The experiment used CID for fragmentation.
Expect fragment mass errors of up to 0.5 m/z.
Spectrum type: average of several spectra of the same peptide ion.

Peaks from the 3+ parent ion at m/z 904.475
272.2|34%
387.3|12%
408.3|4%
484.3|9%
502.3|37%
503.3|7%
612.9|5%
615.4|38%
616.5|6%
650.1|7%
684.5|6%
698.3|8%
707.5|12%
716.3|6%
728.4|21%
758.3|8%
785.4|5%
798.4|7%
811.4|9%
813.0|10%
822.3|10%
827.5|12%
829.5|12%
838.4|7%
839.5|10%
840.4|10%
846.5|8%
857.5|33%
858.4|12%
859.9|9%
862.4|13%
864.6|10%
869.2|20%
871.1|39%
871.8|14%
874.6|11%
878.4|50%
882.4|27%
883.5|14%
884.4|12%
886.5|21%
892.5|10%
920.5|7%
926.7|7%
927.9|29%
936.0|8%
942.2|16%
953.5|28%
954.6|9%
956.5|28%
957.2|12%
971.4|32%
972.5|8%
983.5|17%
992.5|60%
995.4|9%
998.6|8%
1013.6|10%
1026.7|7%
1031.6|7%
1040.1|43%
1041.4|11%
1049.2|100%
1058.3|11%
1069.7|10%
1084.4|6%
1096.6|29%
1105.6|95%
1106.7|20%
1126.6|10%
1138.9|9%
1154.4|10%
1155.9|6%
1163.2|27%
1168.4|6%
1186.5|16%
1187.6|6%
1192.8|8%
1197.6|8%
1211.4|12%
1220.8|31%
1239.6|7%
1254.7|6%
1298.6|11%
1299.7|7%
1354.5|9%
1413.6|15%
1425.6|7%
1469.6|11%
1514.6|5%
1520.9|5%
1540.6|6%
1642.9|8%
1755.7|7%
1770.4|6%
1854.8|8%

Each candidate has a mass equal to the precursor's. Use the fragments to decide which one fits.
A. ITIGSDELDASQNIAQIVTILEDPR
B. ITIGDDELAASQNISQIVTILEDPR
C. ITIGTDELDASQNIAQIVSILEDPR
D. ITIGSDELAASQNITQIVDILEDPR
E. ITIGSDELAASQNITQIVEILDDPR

The answer is E. For the b and y ions, the match counts are 11 for A, 13 for B, 7 for C, 24 for D and 26 for E.

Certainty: confident, 99%
Fragment ions: [(272.2, "y2"), (387.3, "y3"), (502.3, "y4"), (615.4, "y5"), (728.4, "y6"), (857.5, "y7"), (956.5, "y8"), (1069.7, "y9"), (1197.6, "y10"), (1298.6, "y11"), (650.1, "y11++"), (827.5, "y14++"), (871.1, "y15++"), (942.2, "y17++"), (998.6, "y18++"), (1192.8, "y22++"), (716.3, "b7"), (829.5, "b8"), (971.4, "b10"), (1186.5, "b12"), (1413.6, "b14"), (707.5, "b14++"), (1514.6, "b15"), (1642.9, "b16"), (822.3, "b16++"), (878.4, "b17++"), (1854.8, "b18"), (927.9, "b18++"), (992.5, "b19++"), (1049.2, "b20++"), (1105.6, "b21++"), (1163.2, "b22++"), (1220.8, "b23++"), (484.3, "y4-H2O"), (839.5, "y7-H2O"), (811.4, "b8-H2O"), (882.4, "b9-H2O"), (953.5, "b10-H2O"), (813.0, "b16-H2O++"), (983.5, "b19-H2O++"), (1040.1, "b20-H2O++"), (1096.6, "b21-H2O++"), (1154.4, "b22-H2O++"), (698.3, "b7-H2O or b14-H2O++"), (503.3, "y4 isotope"), (616.5, "y5 isotope"), (858.4, "y7 isotope"), (883.5, "b9-H2O isotope"), (954.6, "b10-H2O isotope"), (972.5, "b10 isotope"), (1187.6, "b12 isotope")]